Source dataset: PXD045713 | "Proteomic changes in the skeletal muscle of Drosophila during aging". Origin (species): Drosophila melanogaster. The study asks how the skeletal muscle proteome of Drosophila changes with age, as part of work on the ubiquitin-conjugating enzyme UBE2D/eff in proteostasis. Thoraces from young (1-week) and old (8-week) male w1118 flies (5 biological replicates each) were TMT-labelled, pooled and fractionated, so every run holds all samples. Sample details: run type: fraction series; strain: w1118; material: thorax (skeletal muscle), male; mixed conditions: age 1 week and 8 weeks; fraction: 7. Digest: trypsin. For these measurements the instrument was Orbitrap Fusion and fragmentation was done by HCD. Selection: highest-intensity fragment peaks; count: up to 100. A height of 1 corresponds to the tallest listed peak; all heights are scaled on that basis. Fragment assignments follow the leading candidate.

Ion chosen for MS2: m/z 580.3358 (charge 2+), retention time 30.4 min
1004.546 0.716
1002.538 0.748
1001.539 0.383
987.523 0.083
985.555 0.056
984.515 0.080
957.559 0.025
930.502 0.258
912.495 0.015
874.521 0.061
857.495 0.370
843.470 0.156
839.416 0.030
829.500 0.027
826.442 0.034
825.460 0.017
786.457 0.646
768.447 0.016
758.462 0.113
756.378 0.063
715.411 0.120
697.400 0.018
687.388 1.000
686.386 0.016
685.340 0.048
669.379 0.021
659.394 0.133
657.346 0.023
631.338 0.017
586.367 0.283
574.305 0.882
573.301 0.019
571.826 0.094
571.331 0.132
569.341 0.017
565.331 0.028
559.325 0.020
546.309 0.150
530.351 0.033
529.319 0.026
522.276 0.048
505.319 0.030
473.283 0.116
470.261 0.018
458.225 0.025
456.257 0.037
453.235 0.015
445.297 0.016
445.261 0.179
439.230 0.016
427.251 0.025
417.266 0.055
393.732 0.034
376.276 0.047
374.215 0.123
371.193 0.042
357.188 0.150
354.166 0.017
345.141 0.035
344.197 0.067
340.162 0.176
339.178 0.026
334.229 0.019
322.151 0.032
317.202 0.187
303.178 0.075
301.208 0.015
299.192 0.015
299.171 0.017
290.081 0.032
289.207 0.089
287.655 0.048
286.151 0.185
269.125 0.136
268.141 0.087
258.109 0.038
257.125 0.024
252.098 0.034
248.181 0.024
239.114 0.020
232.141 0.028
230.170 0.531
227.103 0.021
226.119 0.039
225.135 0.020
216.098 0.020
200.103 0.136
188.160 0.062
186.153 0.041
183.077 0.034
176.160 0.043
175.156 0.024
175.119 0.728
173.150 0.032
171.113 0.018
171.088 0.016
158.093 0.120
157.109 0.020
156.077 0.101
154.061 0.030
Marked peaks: 157.109 (y1-18) | 158.093 (y1-17) | 171.113 (internal VA) | 175.119 (y1) | 200.103 (internal AQ) | 230.170 (intact tag) | 258.109 (internal QE) | 286.151 (y2-17) | 289.207 (a1) | 299.171 (internal VAQ) | 303.178 (y2) | 317.202 (b1) | 357.188 (y3-17) | 371.193 (internal QEL) | 374.215 (y3) | 417.266 (a2) | 427.251 (b2-18) | 445.261 (b2) | 456.257 (y4-17) | 470.261 (internal QELV) | 473.283 (y4) | 546.309 (a3) | 569.341 (y5-17) | 571.331 (precursor-18^2) | 571.826 (precursor-17^2) | 574.305 (b3) | 586.367 (y5) | 659.394 (a4) | 669.379 (b4-18) | 687.388 (b4) | 697.400 (y6-18) | 715.411 (y6) | 758.462 (a5) | 768.447 (b5-18) | 786.457 (b5) | 825.460 (y7-18) | 826.442 (y7-17) | 829.500 (a6) | 843.470 (y7) | 857.495 (b6) | 957.559 (a7) | 985.555 (b7)
First choice: [+229.1629]-SQELVAQR
ID confidence: firm, 99%
Modifications: a TMT 6/10/11-plex tag on the N-terminus; Elemental formula: C46[13C]4H87N14[15N]O16; Calculated monoisotopic mass: 1158.6560 Da; Explained intensity: 63%; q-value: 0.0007; Observed mass: 1158.657 Da; Residues whose order the peaks leave open: none